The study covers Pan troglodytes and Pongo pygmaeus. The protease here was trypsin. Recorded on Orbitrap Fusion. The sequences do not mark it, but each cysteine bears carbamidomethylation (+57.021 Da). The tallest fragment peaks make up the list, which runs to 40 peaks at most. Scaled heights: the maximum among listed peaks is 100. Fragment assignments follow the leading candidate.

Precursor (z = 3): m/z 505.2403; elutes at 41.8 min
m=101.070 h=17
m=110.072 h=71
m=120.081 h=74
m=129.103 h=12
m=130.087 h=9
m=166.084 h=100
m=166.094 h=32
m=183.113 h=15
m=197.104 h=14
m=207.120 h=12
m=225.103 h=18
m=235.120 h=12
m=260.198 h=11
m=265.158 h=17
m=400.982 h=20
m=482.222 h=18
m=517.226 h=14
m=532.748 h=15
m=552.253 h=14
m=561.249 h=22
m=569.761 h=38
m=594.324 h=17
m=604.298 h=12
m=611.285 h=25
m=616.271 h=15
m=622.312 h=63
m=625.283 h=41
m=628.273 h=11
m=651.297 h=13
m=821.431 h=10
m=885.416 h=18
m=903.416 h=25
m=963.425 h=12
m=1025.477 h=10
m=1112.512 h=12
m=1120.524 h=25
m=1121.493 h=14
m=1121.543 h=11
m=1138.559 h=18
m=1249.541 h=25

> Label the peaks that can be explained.
immonium Q = 101.070; immonium H = 110.072; immonium F = 120.081; y1 = 166.084; a2 = 197.104; b2 = 225.103; int HP = 235.120; y2 = 265.158; b8(2+) = 482.222; b9(2+) = 532.748; b10-H2O(2+) = 552.253; b10(2+) = 561.249; b5-H2O = 604.298; b11-H2O(2+) = 616.271; b5 = 622.312; b11(2+) = 625.283; b8 = 963.425; b10 = 1121.493; b11 = 1249.541

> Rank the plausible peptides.
HSLFHPEDTGQVF
Reliability: 99%

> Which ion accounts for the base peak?
Ion: y1. m/z: 166.084. Corresponds to the last residue (F), charge 1+.

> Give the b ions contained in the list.
b2, b5, b8, b9, b10 and b11.

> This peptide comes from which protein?
KLK3 isoform 15 (CK820_G0055766, A0A2J8IL37, Pan troglodytes), residues 72 to 84 (other genes whose proteins hold it: 5).